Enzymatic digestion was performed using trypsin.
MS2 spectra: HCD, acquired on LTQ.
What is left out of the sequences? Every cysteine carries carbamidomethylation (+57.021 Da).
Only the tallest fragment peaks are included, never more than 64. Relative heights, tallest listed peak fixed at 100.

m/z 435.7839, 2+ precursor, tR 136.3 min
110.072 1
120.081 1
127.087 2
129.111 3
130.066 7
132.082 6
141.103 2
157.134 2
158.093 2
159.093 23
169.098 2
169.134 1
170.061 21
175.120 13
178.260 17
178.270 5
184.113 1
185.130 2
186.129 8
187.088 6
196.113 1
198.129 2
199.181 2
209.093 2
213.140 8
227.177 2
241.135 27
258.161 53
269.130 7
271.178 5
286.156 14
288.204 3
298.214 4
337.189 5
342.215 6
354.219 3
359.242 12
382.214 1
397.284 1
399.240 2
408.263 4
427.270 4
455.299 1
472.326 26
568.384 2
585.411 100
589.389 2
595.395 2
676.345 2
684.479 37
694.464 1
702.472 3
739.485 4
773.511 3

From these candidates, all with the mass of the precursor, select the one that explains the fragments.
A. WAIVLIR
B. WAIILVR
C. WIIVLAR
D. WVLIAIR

D
b and y ion matches: 3 for A, 2 for B, 3 for C and 8 for D.

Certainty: 99%
Interpreted peaks: 585.411 = y5 | 258.161 = a2 | 684.479 = y6 | 472.326 = y4 | 159.093 = immonium W | 286.156 = b2 | 175.120 = y1 | 359.242 = y3 | 342.215 = y3-NH3 | 271.178 = y2-NH3 | 298.214 = LIA internal | 427.270 = parent-NH3^2 | 288.204 = y2 | 199.181 = LI-CO internal | 185.130 = IA internal | 227.177 = LI internal | 568.384 = y5-NH3 | 158.093 = y1-NH3 | 157.134 = IA-CO internal | 399.240 = b3 | 455.299 = y4-NH3 | 397.284 = VLIA internal